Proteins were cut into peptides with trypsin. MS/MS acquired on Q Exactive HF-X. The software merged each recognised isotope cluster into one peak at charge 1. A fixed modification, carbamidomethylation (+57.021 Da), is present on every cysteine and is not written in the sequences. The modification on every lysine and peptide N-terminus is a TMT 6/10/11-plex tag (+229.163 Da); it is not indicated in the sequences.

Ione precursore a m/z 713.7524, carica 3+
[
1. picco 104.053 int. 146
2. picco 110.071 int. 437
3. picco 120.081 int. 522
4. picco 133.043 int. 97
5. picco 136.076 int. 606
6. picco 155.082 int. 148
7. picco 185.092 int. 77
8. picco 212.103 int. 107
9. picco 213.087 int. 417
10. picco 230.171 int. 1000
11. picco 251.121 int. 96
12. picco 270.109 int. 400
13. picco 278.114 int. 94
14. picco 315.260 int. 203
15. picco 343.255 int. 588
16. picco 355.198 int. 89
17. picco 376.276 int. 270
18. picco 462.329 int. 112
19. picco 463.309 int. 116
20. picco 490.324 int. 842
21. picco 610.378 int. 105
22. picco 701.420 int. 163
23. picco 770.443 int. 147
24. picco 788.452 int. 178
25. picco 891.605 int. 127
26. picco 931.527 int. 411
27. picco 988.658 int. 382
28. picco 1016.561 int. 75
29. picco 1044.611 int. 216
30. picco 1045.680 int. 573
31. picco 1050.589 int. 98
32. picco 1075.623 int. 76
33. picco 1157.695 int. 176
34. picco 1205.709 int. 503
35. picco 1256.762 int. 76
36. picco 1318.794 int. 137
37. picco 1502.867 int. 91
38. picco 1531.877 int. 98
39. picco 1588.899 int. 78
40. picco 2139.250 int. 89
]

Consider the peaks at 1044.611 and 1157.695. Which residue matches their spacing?
Spacing 113.084 -> leucine or isoleucine (L/I), residue mass 113.084.

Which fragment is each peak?
120.08 → imm. F
133.04 → imm. C(cam)
230.17 → cleaved tag
376.28 → y1+
463.31 → y2+
610.38 → y3+
931.53 → b4+
1044.61 → b5+
1157.70 → b6+
1256.76 → b7+
2139.25 → p+

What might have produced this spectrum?
1) DNKDLIVCLFSK, confident

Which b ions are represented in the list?
b4, b5, b6 and b7.